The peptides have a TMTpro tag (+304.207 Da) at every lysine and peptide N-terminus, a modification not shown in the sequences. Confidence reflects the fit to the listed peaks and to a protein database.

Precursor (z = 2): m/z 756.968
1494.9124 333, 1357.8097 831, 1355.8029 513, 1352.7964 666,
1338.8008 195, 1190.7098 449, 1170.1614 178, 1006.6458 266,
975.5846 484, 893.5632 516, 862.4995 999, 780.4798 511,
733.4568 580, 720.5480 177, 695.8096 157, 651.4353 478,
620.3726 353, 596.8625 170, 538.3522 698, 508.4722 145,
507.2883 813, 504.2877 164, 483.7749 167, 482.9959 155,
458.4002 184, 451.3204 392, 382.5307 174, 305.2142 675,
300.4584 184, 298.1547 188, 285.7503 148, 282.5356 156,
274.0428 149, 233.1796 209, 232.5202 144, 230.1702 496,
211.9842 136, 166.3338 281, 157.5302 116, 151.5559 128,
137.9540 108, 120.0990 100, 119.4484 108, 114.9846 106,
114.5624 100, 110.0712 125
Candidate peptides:
  W[Oxidation]LLELSK 90%
Elemental formula: C59[13C]14H119N11[15N]4O18; Monoisotopic mass: 1511.9209 Da; Intensity explained: 47%; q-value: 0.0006; From protein: Glycogen debranching enzyme (Agl, F8VPN4); Location: 1296-1302; Species: Mus musculus; Order not shown by the fragments: none
Peak identities:
  305.2142 tag ion
  451.3204 y1
  507.2883 b1
  538.3522 y2
  620.3726 b2
  651.4353 y3
  733.4568 b3
  780.4798 y4
  862.4995 b4
  893.5632 y5
  975.5846 b5
  1006.6458 y6

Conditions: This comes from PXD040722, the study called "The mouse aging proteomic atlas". The biological source of the sample is Mus musculus. Recorded for this sample: strain: C57BL/6J; genotype: wild type; mixed in run: ages 6, 15, 24 and 30 months. Protease for the digest: trypsin. The experiment used Orbitrap Fusion Lumos as its mass spectrometer.